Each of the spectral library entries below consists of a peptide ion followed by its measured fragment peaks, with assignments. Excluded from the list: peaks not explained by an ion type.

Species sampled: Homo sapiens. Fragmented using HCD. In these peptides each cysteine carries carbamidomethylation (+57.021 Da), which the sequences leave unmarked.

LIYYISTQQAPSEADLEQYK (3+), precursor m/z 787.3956
129.103 (0.06) y1-H2O
136.076 (0.32) imm. Y
147.113 (0.05) y1
167.082 (0.03) internal PS-H2O
185.094 (0.04) internal PS
199.181 (0.55) a2
227.175 (0.39) b2
230.114 (0.05) internal TQ
256.132 (0.04) internal APS
257.125 (0.05) internal QQ
299.138 (0.22) internal YY-CO
310.177 (0.06) y2
327.134 (0.09) internal YY
390.239 (0.22) b3
440.217 (0.09) internal IYY
445.206 (0.05) internal STQQ
525.307 (0.07) a4
553.302 (0.26) b4
590.282 (0.55) y10++
638.389 (0.05) a5
666.388 (0.18) b5
680.361 (0.19) y5
795.381 (0.10) y6
866.425 (0.22) y7
995.459 (0.08) y8
1082.513 (0.18) y9
1161.556 (0.07) y10-H2O
1179.552 (1.00) y10
1250.580 (0.17) y11
Confidence: high, 99%

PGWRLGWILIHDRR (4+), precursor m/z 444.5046
110.072 (0.19) imm. H
112.088 (0.10) imm. R-NH3
127.087 (0.08) a2
155.082 (0.06) b2
157.109 (0.07) y1-H2O
158.093 (0.05) y1-NH3
159.092 (0.25) imm. W
166.114 (1.00) y2++
175.120 (0.63) y1
216.114 (0.12) internal GW-CO
223.628 (0.04) y3++
244.109 (0.15) internal GW
251.151 (0.05) internal IH
253.094 (0.23) internal HD
283.153 (0.03) y4-H2O++
283.645 (0.13) y4-NH3++
292.157 (0.12) y4++
313.211 (0.15) y2-H2O
314.193 (0.13) y2-NH3
331.221 (0.32) y2
348.699 (0.12) y5++
357.193 (0.05) internal LGW
366.177 (0.08) internal IHD
396.237 (0.05) y6-H2O++
400.210 (0.08) internal GWR
405.241 (0.15) y6++
409.195 (0.06) internal HDR
428.240 (0.03) y3-H2O
429.223 (0.04) y3-NH3
461.784 (0.11) y7++
480.240 (0.05) b4-NH3
483.771 (0.04) b8++
513.294 (0.03) internal GWRL
522.280 (0.04) internal IHDR
540.982 (0.27) y12+++
554.824 (0.05) y8++
559.989 (0.96) y13+++
565.297 (0.10) y4-H2O
566.281 (0.22) y4-NH3
583.330 (0.14) y9++
631.367 (0.04) y10-NH3++
639.878 (0.14) y10++
667.373 (0.05) b6
678.384 (0.05) y5-H2O
679.369 (0.13) y5-NH3
696.388 (0.04) y5
709.414 (0.09) y11-NH3++
792.457 (0.07) y6-NH3
853.447 (0.07) b7
966.534 (0.08) b8
Confidence: high, 99%

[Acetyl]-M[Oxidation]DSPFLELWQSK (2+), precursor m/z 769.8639
120.080 (0.04) imm. F
129.101 (0.03) y1-H2O
130.085 (0.05) y1-NH3
147.112 (0.06) y1
159.091 (0.05) imm. W
162.058 (0.08) a1
190.052 (1.00) b1
203.065 (0.10) internal DS
216.133 (0.02) y2-H2O
217.133 (0.13) internal PF-CO
234.144 (0.13) y2
241.081 (0.02) b2-CH4SO
243.134 (0.02) internal LE
245.127 (0.11) internal PF
282.108 (0.02) internal DSP-H2O
287.069 (0.02) b2-H2O
300.118 (0.01) internal DSP
305.079 (0.24) b2
315.142 (0.05) internal WQ
328.111 (0.04) b3-CH4SO
344.193 (0.07) y3-H2O
345.177 (0.09) y3-NH3
358.211 (0.04) internal PFL
362.201 (0.11) y3
364.114 (0.09) a3
374.101 (0.10) b3-H2O
392.110 (0.18) b3
428.229 (0.02) internal LWQ
447.189 (0.02) internal DSPF
471.155 (0.04) b4-H2O
487.252 (0.12) internal PFLE
489.168 (0.02) b4
548.280 (0.21) y4
574.305 (0.08) y9++
618.221 (0.02) b5-H2O
636.233 (0.07) b5
661.363 (0.20) y5
786.415 (0.04) internal PFLELW
790.407 (0.15) y6
903.486 (0.15) y7
1050.559 (0.08) y8
1147.610 (0.31) y9
1234.648 (0.02) y10
1331.668 (0.02) y11-H2O
1349.669 (0.06) y11
Confidence: high, 99%

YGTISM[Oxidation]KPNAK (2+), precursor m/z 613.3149
129.103 (0.15) y1-H2O
130.087 (0.06) y1-NH3
136.076 (0.40) imm. Y
147.113 (0.12) y1
159.077 (0.04) internal GT
187.145 (0.20) internal TI-CO
193.098 (0.07) a2
197.129 (0.03) internal TI-H2O
200.140 (0.03) y2-H2O
215.139 (0.04) internal TI
218.150 (0.10) y2
221.093 (0.31) b2
226.156 (0.02) internal KP
235.075 (0.04) internal SM[Oxidation]
276.136 (0.13) internal M[Oxidation]K
283.140 (0.06) internal PNA
294.146 (0.06) a3
304.130 (0.33) b3-H2O
322.141 (0.56) b3
332.192 (0.04) y3
364.210 (0.05) y7-CH4SO++
396.209 (0.12) y7++
407.230 (0.11) a4
411.237 (0.06) y4-H2O
412.220 (0.04) y4-NH3
417.215 (0.12) b4-H2O
420.751 (0.09) y8-CH4SO++
429.247 (0.64) y4
435.221 (0.04) b4
443.744 (0.03) y8-H2O++
452.751 (0.15) y8++
471.277 (0.12) y9-CH4SO++
494.270 (0.21) y9-H2O++
499.788 (0.18) y10-CH4SO++
503.275 (0.22) y9++
522.783 (0.09) y10-H2O++
531.788 (0.32) y10++
557.344 (0.18) y5
581.319 (0.67) precursor-CH4SO++
604.313 (0.34) precursor-H2O++
640.379 (0.12) y6-CH4SO
704.379 (0.16) y6
727.413 (0.52) y7-CH4SO
733.387 (0.02) b7-CH4SO
773.399 (0.07) y7-H2O
791.411 (1.00) y7
797.383 (0.05) b7
840.494 (0.12) y8-CH4SO
887.467 (0.03) y8-NH3
904.494 (0.22) y8
941.546 (0.06) y9-CH4SO
998.568 (0.06) y10-CH4SO
1005.547 (0.09) y9
1062.563 (0.11) y10
Confidence: high, 99%

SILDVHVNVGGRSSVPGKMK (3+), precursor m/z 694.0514
110.072 (0.08) imm. H
129.103 (0.38) y1-H2O
130.087 (0.08) y1-NH3
147.113 (0.06) y1
173.129 (1.00) a2
186.124 (0.04) internal GK
201.124 (0.52) b2
209.141 (0.04) internal VH-CO
229.120 (0.04) internal LD
237.135 (0.26) internal VH
260.142 (0.06) y2-H2O
278.154 (0.22) y2
283.177 (0.34) internal PGK
336.203 (0.05) internal VHV
352.162 (0.07) internal DVH
411.224 (0.06) b4-H2O
414.218 (0.07) internal PGKM
429.236 (0.18) b4
465.246 (0.07) internal LDVH
552.310 (0.16) y11++
560.325 (0.39) y5
627.344 (0.09) y18+++
637.368 (0.06) a6
658.857 (0.22) y13++
665.359 (0.09) b6
688.048 (0.06) precursor-H2O+++
688.382 (0.09) precursor-NH3+++
708.389 (0.38) y14++
776.919 (0.29) y15++
826.459 (0.19) y16++
883.975 (0.08) y17++
940.516 (0.15) y18++
1316.715 (0.08) y13
Confidence: high, 99%

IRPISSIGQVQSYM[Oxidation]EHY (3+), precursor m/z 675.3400
101.072 (0.26) imm. Q
110.072 (0.31) imm. H
136.076 (0.24) imm. Y
173.129 (0.06) internal IS-CO
175.119 (0.04) b3-H2O++
183.113 (0.16) internal IS-H2O
183.149 (0.11) internal PI-CO
186.088 (0.38) internal GQ
198.088 (0.04) internal QS-H2O
200.141 (0.06) internal QV-CO
201.124 (0.05) internal IS
211.144 (0.07) internal PI
216.098 (0.06) internal QS
228.134 (0.11) internal QV
249.099 (0.13) internal EH-H2O
253.166 (0.35) b2-NH3
267.109 (0.12) internal EH
270.192 (0.24) b2
277.086 (0.04) internal M[Oxidation]E
285.155 (0.04) internal GQV
298.174 (0.05) internal PIS
299.173 (0.05) internal IGQ
301.129 (0.10) y2-H2O
318.695 (0.10) b6-H2O++
319.140 (0.60) y2
375.238 (0.07) b7-H2O++
384.241 (0.04) b7++
412.753 (0.08) b8++
414.144 (0.06) internal M[Oxidation]EH
430.172 (0.14) y3-H2O
448.183 (0.17) y3
452.334 (0.05) a4
476.784 (0.06) b9++
478.183 (0.09) y7-H2O++
480.334 (0.11) b4
531.218 (0.12) y4-CH4SO
549.347 (0.07) b5-H2O
567.360 (0.10) b5
577.210 (0.05) y4-H2O
595.219 (0.18) y4
626.399 (0.21) a6
636.383 (0.44) b6-H2O
654.394 (1.00) b6
694.282 (0.12) y5-CH4SO
739.483 (0.46) a7
758.281 (0.17) y5
767.479 (0.48) b7
781.315 (0.27) y6-CH4SO
796.504 (0.10) a8
824.500 (0.45) b8
827.310 (0.04) y6-H2O
845.312 (0.36) y6
909.373 (0.10) y7-CH4SO
924.563 (0.47) a9
952.557 (0.90) b9
955.361 (0.07) y7-H2O
956.348 (0.25) y7-NH3
973.373 (0.13) y7
1008.439 (0.10) y8-CH4SO
1023.634 (0.26) a10
1051.623 (0.09) b10
1072.443 (0.08) y8
Confidence: fairly high, 90%